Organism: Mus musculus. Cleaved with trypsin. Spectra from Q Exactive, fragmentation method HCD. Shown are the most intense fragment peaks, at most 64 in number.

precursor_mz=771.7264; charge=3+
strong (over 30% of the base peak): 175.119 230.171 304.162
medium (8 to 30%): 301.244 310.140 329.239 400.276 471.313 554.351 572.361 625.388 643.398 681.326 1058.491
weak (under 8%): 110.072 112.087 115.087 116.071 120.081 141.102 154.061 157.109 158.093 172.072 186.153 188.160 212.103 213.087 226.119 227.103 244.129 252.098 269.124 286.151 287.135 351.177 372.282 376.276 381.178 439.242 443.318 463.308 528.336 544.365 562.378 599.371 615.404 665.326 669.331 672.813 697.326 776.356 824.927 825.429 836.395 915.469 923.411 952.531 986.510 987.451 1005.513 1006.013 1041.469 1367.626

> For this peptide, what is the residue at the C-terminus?
Arginine (R).

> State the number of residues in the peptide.
19 residues in total.

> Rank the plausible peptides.
[TMT6plex]-VAATAPPDAPNREEVFDER (0.99)

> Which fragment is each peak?
- 112.087: R-NH3 immonium
- 120.081: F immonium
- 157.109: y1-H2O
- 158.093: y1-NH3
- 175.119: y1
- 212.103: internal PN
- 213.087: internal PD
- 226.119: internal AAT-H2O
- 230.171: cleaved tag
- 244.129: internal AAT
- 286.151: y2-H2O
- 287.135: y2-NH3
- 301.244: a1
- 304.162: y2
- 310.140: internal PPD
- 329.239: b1
- 372.282: a2
- 381.178: internal APPD
- 400.276: b2
- 439.242: internal APNR
- 443.318: a3
- 471.313: b3
- 544.365: a4
- 554.351: b4-H2O
- 572.361: b4
- 615.404: a5
- 625.388: b5-H2O
- 643.398: b5
- 665.326: y5
- 672.813: y11-NH3²⁺
- 681.326: y11²⁺
- 776.356: y6-H2O
- 824.927: b14²⁺
- 825.429: b14²⁺ 13C
- 923.411: y7
- 952.531: b8
- 1005.513: b17²⁺
- 1006.013: b17²⁺ 13C

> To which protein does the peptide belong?
Vinculin (Vcl, Q64727), residues 611 to 629.

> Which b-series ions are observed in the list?
b1, b2, b3, b4, b5, b8, b14 and b17.